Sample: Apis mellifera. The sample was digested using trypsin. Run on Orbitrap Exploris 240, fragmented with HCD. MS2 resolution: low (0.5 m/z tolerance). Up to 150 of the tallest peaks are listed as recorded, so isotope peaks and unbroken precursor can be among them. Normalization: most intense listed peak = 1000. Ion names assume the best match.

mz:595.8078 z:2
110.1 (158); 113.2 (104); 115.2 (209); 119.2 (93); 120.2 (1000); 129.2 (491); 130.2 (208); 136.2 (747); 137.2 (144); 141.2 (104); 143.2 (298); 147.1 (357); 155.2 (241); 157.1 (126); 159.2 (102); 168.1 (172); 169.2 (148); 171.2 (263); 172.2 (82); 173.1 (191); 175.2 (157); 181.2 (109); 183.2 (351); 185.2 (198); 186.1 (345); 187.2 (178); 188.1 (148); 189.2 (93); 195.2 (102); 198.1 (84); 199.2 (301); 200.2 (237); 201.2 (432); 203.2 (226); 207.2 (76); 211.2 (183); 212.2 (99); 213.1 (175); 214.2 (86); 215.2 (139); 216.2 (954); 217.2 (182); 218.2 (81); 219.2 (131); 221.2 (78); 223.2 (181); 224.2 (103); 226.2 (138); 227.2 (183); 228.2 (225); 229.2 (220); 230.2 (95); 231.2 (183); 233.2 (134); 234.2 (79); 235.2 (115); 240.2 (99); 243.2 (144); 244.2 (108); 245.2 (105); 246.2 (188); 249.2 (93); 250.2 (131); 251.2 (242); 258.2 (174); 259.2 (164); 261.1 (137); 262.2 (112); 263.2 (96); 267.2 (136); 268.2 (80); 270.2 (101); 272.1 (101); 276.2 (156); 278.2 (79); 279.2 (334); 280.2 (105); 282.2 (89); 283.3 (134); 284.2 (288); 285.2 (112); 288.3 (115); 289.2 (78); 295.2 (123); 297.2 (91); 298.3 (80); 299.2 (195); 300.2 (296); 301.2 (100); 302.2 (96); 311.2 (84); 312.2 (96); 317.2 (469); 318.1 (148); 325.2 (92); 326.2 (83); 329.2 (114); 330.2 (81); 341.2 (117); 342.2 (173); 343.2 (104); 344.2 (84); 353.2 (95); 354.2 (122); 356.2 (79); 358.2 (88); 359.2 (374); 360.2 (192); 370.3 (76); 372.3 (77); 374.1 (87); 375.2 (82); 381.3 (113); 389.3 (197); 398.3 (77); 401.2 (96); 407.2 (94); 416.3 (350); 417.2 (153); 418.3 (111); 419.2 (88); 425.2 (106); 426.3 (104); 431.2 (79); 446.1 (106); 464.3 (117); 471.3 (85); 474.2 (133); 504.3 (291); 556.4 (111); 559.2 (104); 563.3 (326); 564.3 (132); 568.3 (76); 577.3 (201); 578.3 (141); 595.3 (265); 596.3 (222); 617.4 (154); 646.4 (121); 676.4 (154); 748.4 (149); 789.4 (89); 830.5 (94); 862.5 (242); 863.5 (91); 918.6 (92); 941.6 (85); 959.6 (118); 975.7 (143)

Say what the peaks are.
216.2 → b2
129.2 → y1-H2O
147.1 → y1
199.2 → b2-NH3
504.3 → y4
862.5 → y7
389.3 → y3
276.2 → y2
617.4 → y5
748.4 → y6
975.7 → y8
329.2 → b3
312.2 → b3-NH3
863.5 → y7 isotope
311.2 → b3-H2O
198.1 → b2-H2O
372.3 → y3-NH3

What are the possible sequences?
TNINMIDLEK
Confidence: almost certain, 99%

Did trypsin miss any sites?
Missed sites: 0.

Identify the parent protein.
Uncharacterized protein LOC408589 isoform X1 (408589, A0A7M7TFQ8), residues 84 to 93.

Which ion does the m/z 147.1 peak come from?
For m/z 147.1, the assignment is y1: the last residue (K), charge 1+.